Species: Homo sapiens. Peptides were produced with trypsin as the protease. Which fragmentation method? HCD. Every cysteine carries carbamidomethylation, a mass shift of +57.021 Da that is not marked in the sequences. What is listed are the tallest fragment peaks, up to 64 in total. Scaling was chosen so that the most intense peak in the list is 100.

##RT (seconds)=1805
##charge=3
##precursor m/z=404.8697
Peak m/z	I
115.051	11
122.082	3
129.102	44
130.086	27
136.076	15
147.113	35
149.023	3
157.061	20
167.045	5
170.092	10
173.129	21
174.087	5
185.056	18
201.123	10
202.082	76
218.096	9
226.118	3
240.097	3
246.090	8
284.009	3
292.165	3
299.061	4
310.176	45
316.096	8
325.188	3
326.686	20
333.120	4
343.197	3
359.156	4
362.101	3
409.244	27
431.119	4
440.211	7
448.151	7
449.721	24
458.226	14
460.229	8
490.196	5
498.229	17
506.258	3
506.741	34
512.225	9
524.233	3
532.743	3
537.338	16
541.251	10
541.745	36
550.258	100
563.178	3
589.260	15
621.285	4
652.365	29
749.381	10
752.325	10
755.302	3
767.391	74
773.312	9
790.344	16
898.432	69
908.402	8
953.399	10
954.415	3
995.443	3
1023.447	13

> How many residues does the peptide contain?
Residue count: 10.

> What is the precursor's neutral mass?
1211.587 Da. Working: subtract the proton mass 1.00728 from the m/z, then multiply by 3.

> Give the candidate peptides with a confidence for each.
ISNMDDKVYK
Match probability: 0.99

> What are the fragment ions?
y9++ 550.258, internal-SN 202.082, y6 767.391, y7 898.432, y2 310.176, y1-H2O 129.102, y9-NH3++ 541.745, y1 147.113, y8++ 506.741, y5 652.365, y3 409.244, y1-NH3 130.086, y7++ 449.721, a2 173.129, y5++ 326.686, y8-NH3++ 498.229, y4 537.338, imm(Y) 136.076, internal-DDKV 458.226, b2 201.123, y6-H2O 749.381, y9-H2O++ 541.251, internal-NM-CO 218.096, internal-NM 246.090, internal-SNMD 448.151, internal-SN-CO 174.087, internal-MDDK 490.196, internal-SNM 333.120, internal-DDK 359.156, y2-H2O 292.165, internal-DKVY 506.258, internal-MDD 362.101, y8-NH3 995.443, internal-DKV 343.197

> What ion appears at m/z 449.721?
m/z 449.721 represents y7++, namely the last 7 residues (MDDKVYK), charge 2+.